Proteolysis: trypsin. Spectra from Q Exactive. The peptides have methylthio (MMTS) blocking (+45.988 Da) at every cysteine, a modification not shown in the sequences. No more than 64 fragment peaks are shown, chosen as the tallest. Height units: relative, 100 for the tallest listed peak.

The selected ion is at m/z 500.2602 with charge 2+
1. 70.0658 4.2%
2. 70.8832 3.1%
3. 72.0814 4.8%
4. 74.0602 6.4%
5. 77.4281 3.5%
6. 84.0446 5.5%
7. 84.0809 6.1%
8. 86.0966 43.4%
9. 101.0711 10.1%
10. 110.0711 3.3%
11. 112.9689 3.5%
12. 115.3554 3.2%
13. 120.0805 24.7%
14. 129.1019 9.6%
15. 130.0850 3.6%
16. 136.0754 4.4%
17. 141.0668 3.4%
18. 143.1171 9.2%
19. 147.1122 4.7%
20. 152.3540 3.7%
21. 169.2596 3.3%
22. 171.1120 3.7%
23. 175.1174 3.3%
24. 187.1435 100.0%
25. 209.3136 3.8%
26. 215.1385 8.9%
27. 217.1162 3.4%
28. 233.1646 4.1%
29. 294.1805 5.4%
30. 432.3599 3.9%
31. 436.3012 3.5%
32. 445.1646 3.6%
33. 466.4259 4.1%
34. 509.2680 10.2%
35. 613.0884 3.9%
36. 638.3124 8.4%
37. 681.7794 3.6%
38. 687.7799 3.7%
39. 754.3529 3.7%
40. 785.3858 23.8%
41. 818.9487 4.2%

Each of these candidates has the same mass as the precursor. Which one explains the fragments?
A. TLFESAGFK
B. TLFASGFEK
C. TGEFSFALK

Option A. Matching b and y ions: 6 for A, 4 for B and 1 for C.

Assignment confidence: confident, 98%
Peak annotations: 74.0602 a1, 84.0446 E-H2O immonium, 84.0809 K-NH3 immonium, 86.0966 L/I immonium, 120.0805 F immonium, 129.1019 y1-H2O, 130.0850 y1-NH3, 147.1122 y1, 187.1435 a2, 215.1385 b2, 294.1805 y2, 509.2680 y5, 638.3124 y6, 785.3858 y7